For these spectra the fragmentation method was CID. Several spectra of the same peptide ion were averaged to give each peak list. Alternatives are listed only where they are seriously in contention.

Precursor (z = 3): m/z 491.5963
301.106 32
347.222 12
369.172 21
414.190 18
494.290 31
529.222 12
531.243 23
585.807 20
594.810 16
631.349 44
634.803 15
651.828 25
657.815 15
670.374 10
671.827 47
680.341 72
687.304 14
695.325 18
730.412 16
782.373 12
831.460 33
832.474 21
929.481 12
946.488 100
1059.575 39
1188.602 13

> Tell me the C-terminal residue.
Lysine, i.e. K.

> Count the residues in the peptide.
Its length is 13 residues.

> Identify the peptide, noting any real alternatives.
IGNELDTVHFSLK, 99%

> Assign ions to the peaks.
mz,ion
347.22,y3 +SLK
494.29,y4 +F
631.35,y5 +H
730.41,y6 +V
831.46,y7 +T
946.49,y8 +D
1059.58,y9 +L
1188.60,y10 +E
594.81,y10++
651.83,y11++ +N
680.34,y12++ +G
414.19,b4
585.81,y10-H2O++
671.83,y12-NH3++
301.11,internal GNE
832.47,y7 isotope

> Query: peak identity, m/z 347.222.
m/z 347.222 represents y3, namely the last 3 residues (SLK), charge 1+.

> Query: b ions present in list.
b4.

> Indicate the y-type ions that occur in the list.
y3, y4, y5, y6, y7, y8, y9, y10, y11 and y12.